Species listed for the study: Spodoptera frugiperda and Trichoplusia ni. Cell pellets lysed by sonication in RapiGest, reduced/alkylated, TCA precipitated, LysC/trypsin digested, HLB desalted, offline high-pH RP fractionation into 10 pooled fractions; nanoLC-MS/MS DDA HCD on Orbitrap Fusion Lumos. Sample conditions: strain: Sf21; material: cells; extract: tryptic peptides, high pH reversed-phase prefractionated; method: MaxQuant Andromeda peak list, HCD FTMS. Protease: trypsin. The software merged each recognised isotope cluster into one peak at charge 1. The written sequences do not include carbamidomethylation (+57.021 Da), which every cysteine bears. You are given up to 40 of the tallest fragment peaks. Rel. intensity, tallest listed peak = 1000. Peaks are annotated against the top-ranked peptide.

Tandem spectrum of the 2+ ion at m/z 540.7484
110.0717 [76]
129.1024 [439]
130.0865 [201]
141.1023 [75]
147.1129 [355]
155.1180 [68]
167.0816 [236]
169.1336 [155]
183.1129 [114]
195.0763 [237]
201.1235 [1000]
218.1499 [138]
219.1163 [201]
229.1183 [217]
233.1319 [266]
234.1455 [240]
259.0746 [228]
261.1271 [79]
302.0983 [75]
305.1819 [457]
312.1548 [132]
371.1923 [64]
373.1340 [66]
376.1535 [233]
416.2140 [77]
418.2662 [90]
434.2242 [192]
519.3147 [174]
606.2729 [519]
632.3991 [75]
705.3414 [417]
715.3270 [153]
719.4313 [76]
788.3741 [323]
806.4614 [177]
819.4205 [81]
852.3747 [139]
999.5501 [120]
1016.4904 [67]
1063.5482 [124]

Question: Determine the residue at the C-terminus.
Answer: Lysine, symbol K.

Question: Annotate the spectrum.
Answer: 147.1129 y1, 234.1455 y2, 305.1819 y3, 434.2242 y4, 606.2729 y6, 705.3414 y7, 852.3747 y8, 229.1183 b2, 376.1535 b3, 129.1024 y1-H2O, 130.0865 y1-NH3, 416.2140 y4-H2O, 788.3741 y8-CH4SO, 312.1548 b3-CH4SO, 201.1235 a2, 233.1319 internal-LM[+15.9949]-CO, 261.1271 internal-LM[+15.9949], 302.0983 internal-GDE, 373.1340 internal-GDEA

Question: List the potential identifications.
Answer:
1. DLM[+15.9949]VGDEASK: high